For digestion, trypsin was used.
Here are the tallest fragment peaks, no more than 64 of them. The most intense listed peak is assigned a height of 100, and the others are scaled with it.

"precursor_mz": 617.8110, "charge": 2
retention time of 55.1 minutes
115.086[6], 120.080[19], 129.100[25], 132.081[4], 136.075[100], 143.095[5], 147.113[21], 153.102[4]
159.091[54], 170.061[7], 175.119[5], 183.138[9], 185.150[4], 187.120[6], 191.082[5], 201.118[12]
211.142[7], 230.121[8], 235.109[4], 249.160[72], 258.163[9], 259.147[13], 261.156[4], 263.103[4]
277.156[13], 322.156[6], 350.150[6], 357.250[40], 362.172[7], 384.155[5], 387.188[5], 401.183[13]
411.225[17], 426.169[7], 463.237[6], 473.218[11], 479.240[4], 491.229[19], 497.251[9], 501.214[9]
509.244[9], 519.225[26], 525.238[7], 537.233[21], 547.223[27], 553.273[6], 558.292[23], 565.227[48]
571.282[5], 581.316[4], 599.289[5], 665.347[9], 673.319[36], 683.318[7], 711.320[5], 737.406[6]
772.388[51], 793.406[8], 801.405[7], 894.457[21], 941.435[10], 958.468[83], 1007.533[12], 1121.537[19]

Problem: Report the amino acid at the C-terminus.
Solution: Lysine, written K.

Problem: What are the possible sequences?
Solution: LYWVDFYTK (99%)

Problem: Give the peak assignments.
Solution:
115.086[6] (unknown), 120.080[19] (F immonium), 129.100[25] (unknown), 132.081[4] (unknown), 136.075[100] (Y immonium), 143.095[5] (unknown), 147.113[21] (y1), 153.102[4] (unknown)
159.091[54] (W immonium), 170.061[7] (unknown), 175.119[5] (unknown), 183.138[9] (unknown), 185.150[4] (unknown), 187.120[6] (unknown), 191.082[5] (unknown), 201.118[12] (unknown)
211.142[7] (unknown), 230.121[8] (unknown), 235.109[4] (DF-CO internal), 249.160[72] (a2), 258.163[9] (unknown), 259.147[13] (b2-H2O), 261.156[4] (unknown), 263.103[4] (DF internal)
277.156[13] (b2), 322.156[6] (YW-CO internal), 350.150[6] (YW internal), 357.250[40] (unknown), 362.172[7] (VDF internal), 384.155[5] (unknown), 387.188[5] (unknown), 401.183[13] (WVD internal)
411.225[17] (y3), 426.169[7] (DFY internal), 463.237[6] (b3), 473.218[11] (unknown), 479.240[4] (unknown), 491.229[19] (unknown), 497.251[9] (unknown), 501.214[9] (unknown)
509.244[9] (unknown), 519.225[26] (unknown), 525.238[7] (VDFY internal), 537.233[21] (unknown), 547.223[27] (unknown), 553.273[6] (unknown), 558.292[23] (y4), 565.227[48] (unknown)
571.282[5] (unknown), 581.316[4] (unknown), 599.289[5] (unknown), 665.347[9] (unknown), 673.319[36] (y5), 683.318[7] (unknown), 711.320[5] (unknown), 737.406[6] (unknown)
772.388[51] (y6), 793.406[8] (unknown), 801.405[7] (unknown), 894.457[21] (unknown), 941.435[10] (y7-NH3), 958.468[83] (y7), 1007.533[12] (unknown), 1121.537[19] (y8)

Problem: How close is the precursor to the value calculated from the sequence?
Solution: Error +0.4 ppm vs. calculated m/z 617.8108.

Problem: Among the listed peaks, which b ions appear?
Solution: b2 and b3.

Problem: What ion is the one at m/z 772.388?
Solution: mz=772.388; ion=y6; description=the last 6 residues (VDFYTK), charge 1+